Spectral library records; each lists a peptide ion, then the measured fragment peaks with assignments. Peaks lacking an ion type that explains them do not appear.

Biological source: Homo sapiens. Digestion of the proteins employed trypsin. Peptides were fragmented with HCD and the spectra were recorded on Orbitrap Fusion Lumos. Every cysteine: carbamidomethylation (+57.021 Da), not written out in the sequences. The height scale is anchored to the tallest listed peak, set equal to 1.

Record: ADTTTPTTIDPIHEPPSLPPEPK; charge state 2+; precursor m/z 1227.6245
171.114 0.03 = int TP-CO, 181.097 0.02 = int TP-H2O, 185.092 0.10 = int PS, 187.072 0.04 = b2,
195.113 0.03 = int PP, 199.108 0.05 = int TP, 203.103 0.02 = int TT, 217.082 0.02 = int DT,
226.155 0.07 = y2-H2O, 227.102 0.02 = int EP, 244.166 0.33 = y2, 264.134 0.03 = int PPS-H2O,
267.109 0.03 = int HE, 270.109 0.03 = b3-H2O, 282.145 0.10 = int PPS, 288.120 0.09 = b3,
300.156 0.05 = int TTP, 324.156 0.25 = int EPP, 348.203 0.03 = int PIH, 355.198 0.06 = y3-H2O,
371.157 0.10 = b4-H2O, 389.167 0.02 = b4, 395.230 0.09 = int PPSL, 413.242 0.02 = int PTTI,
470.262 0.12 = y4, 472.205 0.16 = b5-H2O, 477.248 0.09 = int PIHE, 490.214 0.03 = b5,
528.268 0.22 = int PTTID, 549.304 0.09 = y5-H2O, 567.315 1.00 = y5, 614.318 0.02 = y11++,
680.398 0.04 = y6, 767.430 0.03 = y7, 833.448 0.03 = y15++, 847.453 0.03 = y8-NH3,
864.484 0.07 = y8, 943.525 0.04 = y9-H2O, 961.536 0.74 = y9, 983.023 0.07 = y18++,
1072.568 0.04 = y10-H2O, 1090.578 0.08 = y10, 1336.677 0.03 = a13, 1340.724 0.02 = y12,
1364.673 0.07 = b13, 1437.771 0.23 = y13, 1465.713 0.04 = a14, 1475.715 0.02 = b14-H2O,
1493.707 0.13 = b14, 1552.797 0.08 = y14, 1665.886 0.02 = y15, 1859.935 0.03 = a18,
1869.920 0.02 = b18-H2O, 1887.934 0.02 = b18, 1965.027 0.06 = y18
ID confidence: 0.99

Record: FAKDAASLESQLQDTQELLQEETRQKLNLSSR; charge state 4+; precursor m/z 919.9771
175.119 0.07 = y1, 191.118 0.05 = a2, 216.098 0.17 = int SQ, 219.113 0.05 = b2,
230.114 0.06 = int TQ, 242.150 0.06 = int QL, 243.133 0.04 = int LE, 258.109 0.07 = int QE,
327.131 0.11 = int ESQ-H2O, 329.182 0.04 = int SQL, 345.140 0.07 = int ESQ, 349.182 0.04 = y3,
457.242 0.04 = int SQLQ, 458.231 0.08 = b9-H2O++, 462.238 0.07 = b4, 467.237 0.09 = b9++,
501.750 0.07 = b10-H2O++, 533.276 0.11 = b5, 576.309 0.08 = y5, 601.854 0.07 = y10++,
604.313 0.13 = b6, 666.376 0.09 = y11++, 673.333 0.07 = b7-H2O, 689.394 0.06 = y6,
691.345 0.19 = b7, 730.904 0.10 = y12++, 786.413 0.12 = b8-H2O, 794.925 0.19 = y13++,
803.395 0.04 = b15++, 804.426 0.19 = b8, 851.468 0.19 = y14++, 851.968 0.31 = y14++ M+1,
908.010 0.29 = y15++, 933.471 0.15 = b9, 945.552 0.05 = y8, 963.527 0.06 = y16-H2O++,
972.533 0.30 = y16++, 973.033 0.42 = y16++ M+1, 1002.499 0.06 = b10-H2O, 1020.515 0.08 = b10,
1028.051 0.12 = y17-NH3++, 1036.560 0.17 = y17++, 1037.060 0.37 = y17++ M+1, 1078.568 0.07 = y18-NH3++,
1087.087 0.40 = y18++, 1087.587 0.71 = y18++ M+1, 1130.557 0.06 = b11-H2O, 1131.545 0.05 = b11-NH3,
1135.589 0.12 = y19-H2O++, 1136.089 0.19 = y19-NH3++, 1144.599 0.53 = y19++, 1145.099 1.00 = y19++ M+1,
1148.560 0.16 = b11, 1199.620 0.09 = y20-H2O++, 1200.121 0.35 = y20-NH3++, 1202.681 0.06 = y10,
1208.627 0.44 = y20++, 1209.128 0.78 = y20++ M+1, 1256.655 0.07 = y21-NH3++, 1261.636 0.07 = b12,
1265.170 0.23 = y21++, 1265.670 0.47 = y21++ M+1, 1320.684 0.05 = y22-NH3++, 1372.698 0.05 = y23++,
1428.741 0.05 = y24-NH3++
ID confidence: 0.99

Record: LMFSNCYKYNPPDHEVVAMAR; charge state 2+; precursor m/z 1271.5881
175.118 0.11 = y1, 217.136 0.12 = a2, 235.107 0.02 = int FS, 245.131 0.14 = b2,
246.155 0.05 = y2, 275.080 0.07 = int NC, 279.116 0.02 = int MF, 292.165 0.05 = int YK,
296.106 0.06 = int CY-CO, 324.101 0.04 = int CY, 349.150 0.04 = int FSN, 362.113 0.09 = int SNC,
366.176 0.05 = int HEV, 377.196 0.05 = y3, 392.200 0.04 = b3, 438.144 0.04 = int NCY,
447.199 0.03 = int PPDH, 448.234 0.15 = y4, 452.198 0.03 = int CYK, 480.193 0.02 = int MFSN,
509.180 0.06 = int FSNC, 525.173 0.02 = int SNCY, 547.301 0.10 = y5, 575.270 0.02 = b5-H2O,
576.246 0.07 = b5-NH3, 593.271 0.05 = b5, 611.305 0.07 = y11++, 615.259 0.03 = int CYKY,
646.372 0.15 = y6, 675.311 0.05 = int PPDHEV, 736.285 0.03 = b6-NH3, 753.304 0.05 = b6,
775.404 0.09 = y7, 895.446 0.04 = y15++, 912.474 0.75 = y8, 916.369 0.03 = b7,
1010.479 0.04 = y9-NH3, 1027.494 0.13 = y9, 1044.451 0.03 = b8, 1124.553 0.17 = y10,
1125.558 0.18 = y10 M+1, 1189.522 0.09 = b9-H2O, 1190.519 0.10 = b9-NH3, 1203.592 0.05 = y11-H2O,
1204.591 0.13 = y11-NH3, 1207.533 0.08 = b9, 1208.531 0.08 = b9 M+1, 1221.606 0.96 = y11,
1222.610 1.00 = y11 M+1, 1304.548 0.03 = b10-NH3, 1305.554 0.05 = b10-NH3 M+1, 1317.624 0.02 = y12-H2O,
1318.627 0.07 = y12-NH3, 1319.624 0.07 = y12-NH3 M+1, 1321.580 0.07 = b10, 1322.575 0.12 = b10 M+1,
1335.650 0.26 = y12, 1336.650 0.29 = y12 M+1, 1481.682 0.03 = y13-NH3, 1498.714 0.20 = y13,
1499.714 0.31 = y13 M+1, 1626.802 0.07 = y14, 1627.808 0.11 = y14 M+1, 1789.880 0.02 = y15,
1790.873 0.05 = y15 M+1
ID confidence: 0.99